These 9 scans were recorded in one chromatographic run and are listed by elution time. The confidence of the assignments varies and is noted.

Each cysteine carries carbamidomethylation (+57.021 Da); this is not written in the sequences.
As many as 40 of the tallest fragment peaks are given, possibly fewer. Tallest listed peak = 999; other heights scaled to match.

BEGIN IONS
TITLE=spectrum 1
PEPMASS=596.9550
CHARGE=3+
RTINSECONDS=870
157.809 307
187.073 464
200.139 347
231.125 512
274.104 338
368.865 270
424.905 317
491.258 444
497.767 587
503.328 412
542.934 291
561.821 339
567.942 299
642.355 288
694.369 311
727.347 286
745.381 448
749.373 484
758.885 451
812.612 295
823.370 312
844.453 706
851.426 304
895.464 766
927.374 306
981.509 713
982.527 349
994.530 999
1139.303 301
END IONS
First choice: SGEEYNKHVEQNNIK
P(correct): 90%
Fragment assignments: b3 274.10 | y8++ 491.26 | y14+++ 567.94 | y6 745.38 | y12-H2O++ 749.37 | y7 844.45 | y8 981.51

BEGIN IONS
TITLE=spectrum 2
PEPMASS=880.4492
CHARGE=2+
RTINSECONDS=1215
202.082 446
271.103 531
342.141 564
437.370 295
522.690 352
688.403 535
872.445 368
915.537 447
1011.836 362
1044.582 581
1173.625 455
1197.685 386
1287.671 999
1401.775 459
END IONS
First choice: NSSALNEEQVQSGIKR
P(correct): 90%
Fragment assignments: b2 202.08 | b3-H2O 271.10 | b4-H2O 342.14 | y6 688.40 | y8 915.54 | y9 1044.58 | y10 1173.63 | y11 1287.67

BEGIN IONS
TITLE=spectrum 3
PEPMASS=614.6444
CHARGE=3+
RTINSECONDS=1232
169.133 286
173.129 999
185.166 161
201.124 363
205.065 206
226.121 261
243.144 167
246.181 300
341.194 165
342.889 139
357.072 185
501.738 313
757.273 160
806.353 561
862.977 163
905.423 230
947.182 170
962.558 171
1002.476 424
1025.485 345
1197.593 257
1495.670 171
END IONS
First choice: SLNKPVNSPVDDNTDVK
P(correct): 90%
Fragment assignments: a2 173.13 | b2 201.12 | int. NK 243.14 | y2 246.18 | y9++ 501.74 | y7 806.35 | y8 905.42 | y9 1002.48

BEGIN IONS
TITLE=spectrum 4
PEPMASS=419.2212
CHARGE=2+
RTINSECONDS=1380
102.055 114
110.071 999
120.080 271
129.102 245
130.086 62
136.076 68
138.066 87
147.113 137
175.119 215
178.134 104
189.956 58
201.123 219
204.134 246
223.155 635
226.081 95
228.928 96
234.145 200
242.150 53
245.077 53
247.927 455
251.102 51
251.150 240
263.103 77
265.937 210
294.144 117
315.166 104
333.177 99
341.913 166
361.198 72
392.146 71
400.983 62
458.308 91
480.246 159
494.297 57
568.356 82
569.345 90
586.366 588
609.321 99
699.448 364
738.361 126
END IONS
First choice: VEDFISK
P(correct): 99%
Fragment assignments: immonium E 102.06 | immonium F 120.08 | y1-H2O 129.10 | y1-NH3 130.09 | y1 147.11 | a2 201.12 | y2 234.15 | y4 494.30 | y5 609.32 | y6 738.36

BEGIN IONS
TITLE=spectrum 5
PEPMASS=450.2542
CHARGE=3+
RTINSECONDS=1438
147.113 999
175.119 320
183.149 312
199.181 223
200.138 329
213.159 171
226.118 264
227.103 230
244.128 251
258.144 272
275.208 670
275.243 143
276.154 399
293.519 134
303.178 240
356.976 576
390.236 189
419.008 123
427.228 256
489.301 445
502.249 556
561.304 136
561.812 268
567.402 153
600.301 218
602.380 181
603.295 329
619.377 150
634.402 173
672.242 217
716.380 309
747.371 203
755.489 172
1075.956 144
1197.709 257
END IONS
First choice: NIKDEFLVDKK
P(correct): 99%
Fragment assignments: y1 147.11 | a2 200.14 | y2 275.21 | y3 390.24 | y4 489.30 | y9++ 561.30 | b5 600.30 | y5 602.38 | b6 747.37

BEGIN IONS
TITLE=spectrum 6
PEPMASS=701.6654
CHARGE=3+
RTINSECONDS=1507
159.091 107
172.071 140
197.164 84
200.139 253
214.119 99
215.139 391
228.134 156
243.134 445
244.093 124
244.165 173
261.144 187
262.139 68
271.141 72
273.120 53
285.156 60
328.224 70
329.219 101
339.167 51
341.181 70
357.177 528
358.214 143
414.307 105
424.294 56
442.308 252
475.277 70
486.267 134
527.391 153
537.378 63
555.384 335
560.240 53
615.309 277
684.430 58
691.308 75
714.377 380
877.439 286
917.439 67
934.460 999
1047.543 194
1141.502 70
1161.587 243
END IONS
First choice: NGVNVDDHNLNGLHNLDDK
P(correct): 60%
Fragment assignments: b2 172.07 | y2 262.14 | b3 271.14

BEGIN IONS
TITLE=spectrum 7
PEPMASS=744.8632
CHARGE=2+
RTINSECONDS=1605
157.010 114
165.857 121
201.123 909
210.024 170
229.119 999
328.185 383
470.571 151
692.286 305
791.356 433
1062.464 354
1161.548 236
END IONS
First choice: DIVVDGVVNNDDSK
P(correct): 90%
Fragment assignments: a2 201.12 | b2 229.12 | b3 328.19 | y6 692.29 | y7 791.36 | y10 1062.46 | y11 1161.55

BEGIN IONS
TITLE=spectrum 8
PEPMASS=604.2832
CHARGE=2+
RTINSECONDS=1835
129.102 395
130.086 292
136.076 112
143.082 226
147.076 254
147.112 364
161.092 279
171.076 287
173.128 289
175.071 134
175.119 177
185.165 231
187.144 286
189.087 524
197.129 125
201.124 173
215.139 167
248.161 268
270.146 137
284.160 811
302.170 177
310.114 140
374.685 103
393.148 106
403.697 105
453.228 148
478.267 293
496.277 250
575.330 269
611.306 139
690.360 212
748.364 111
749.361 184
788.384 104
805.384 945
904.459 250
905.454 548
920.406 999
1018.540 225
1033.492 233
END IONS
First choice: SSIDDDLTWR
P(correct): 99%
Fragment assignments: a2 147.08 | b2 175.07 | y1 175.12 | b3-H2O 270.15 | y4 575.33 | y5 690.36 | y6 805.38 | y7 920.41 | y8 1033.49

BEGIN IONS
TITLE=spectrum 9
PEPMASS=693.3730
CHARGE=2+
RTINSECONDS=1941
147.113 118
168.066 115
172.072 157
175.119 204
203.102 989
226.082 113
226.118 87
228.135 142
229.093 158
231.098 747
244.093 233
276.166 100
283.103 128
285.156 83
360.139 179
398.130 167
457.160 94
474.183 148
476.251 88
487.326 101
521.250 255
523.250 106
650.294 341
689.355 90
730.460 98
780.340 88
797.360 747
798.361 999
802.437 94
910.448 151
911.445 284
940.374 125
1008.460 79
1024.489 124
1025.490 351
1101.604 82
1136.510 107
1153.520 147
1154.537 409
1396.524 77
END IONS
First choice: NGLGEIINVTNNK
P(correct): 90%
Fragment assignments: y1 147.11 | b2 172.07 | b3 285.16 | y4 476.25 | y6 689.36 | y7 802.44 | y10 1101.60
Probable second peptide in the scan: TEENIFENMTR, charge 2, m/z 692.31; its peaks: y1 175.12 | b2 231.10 | y2 276.17 | b3 360.14 | b4 474.18 | y4 521.25 | y5 650.29 | y6 797.36 | y7 910.45 | y8 1024.49

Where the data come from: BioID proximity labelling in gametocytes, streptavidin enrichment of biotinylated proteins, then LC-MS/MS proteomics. Sample details: organism: Plasmodium falciparum. Digest: trypsin. Fragmentation = HCD.